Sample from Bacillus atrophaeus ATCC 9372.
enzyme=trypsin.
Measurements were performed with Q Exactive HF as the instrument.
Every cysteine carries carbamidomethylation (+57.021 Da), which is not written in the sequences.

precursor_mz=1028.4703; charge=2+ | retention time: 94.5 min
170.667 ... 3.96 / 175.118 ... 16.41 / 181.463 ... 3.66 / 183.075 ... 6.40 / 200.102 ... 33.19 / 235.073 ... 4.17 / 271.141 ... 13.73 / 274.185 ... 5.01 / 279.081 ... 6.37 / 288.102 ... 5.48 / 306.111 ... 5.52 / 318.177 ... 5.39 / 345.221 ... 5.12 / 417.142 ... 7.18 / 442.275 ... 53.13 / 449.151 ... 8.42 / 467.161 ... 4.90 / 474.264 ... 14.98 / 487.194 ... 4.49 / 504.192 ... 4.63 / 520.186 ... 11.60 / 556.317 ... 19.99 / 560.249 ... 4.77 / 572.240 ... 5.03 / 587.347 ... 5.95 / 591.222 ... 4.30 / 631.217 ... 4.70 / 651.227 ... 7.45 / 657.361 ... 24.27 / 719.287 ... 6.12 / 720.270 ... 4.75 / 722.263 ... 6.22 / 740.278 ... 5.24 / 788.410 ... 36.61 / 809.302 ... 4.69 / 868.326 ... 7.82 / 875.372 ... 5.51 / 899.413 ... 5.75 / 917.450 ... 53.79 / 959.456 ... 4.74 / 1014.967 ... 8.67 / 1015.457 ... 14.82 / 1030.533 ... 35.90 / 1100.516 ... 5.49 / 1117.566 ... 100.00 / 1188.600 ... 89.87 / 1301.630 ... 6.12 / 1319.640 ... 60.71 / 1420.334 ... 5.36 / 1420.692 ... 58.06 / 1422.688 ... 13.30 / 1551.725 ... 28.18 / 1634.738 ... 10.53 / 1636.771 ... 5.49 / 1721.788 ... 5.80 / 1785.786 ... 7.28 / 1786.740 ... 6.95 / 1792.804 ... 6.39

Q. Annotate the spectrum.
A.
y1 175.118
y2 274.185
y3 345.221
y4 442.275
y5 556.317
y6 657.361
y7 788.410
y8 917.450
y9 1030.533
y10 1117.566
y11 1188.600
y12 1319.640
y13 1420.692
y14 1551.725
y16 1785.786
b2 200.102
b3 271.141
b8 868.326
y12-H2O 1301.630
y16-CH4SO 1721.788
b2-NH3 183.075
b5-H2O 487.194
b7-H2O 719.287
b7-NH3 720.270
b9-CH4SO 875.372
internal-SM[+15.9949] 235.073
internal-M[+15.9949]M 279.081
internal-ASM[+15.9949]-H2O 288.102
internal-ASM[+15.9949] 306.111
internal-SM[+15.9949]MT 467.161

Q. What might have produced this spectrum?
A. AQASM[+15.9949]MTMASLEMTNPAVR - 99%

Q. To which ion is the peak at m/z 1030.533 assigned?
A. The identity of the m/z 1030.533 peak is y9: the last 9 residues (LEMTNPAVR), charge 1+.

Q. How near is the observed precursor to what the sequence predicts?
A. Theory gives m/z 1028.4701; the error is then +0.1 ppm.

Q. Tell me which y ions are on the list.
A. y1, y2, y3, y4, y5, y6, y7, y8, y9, y10, y11, y12, y13, y14 and y16.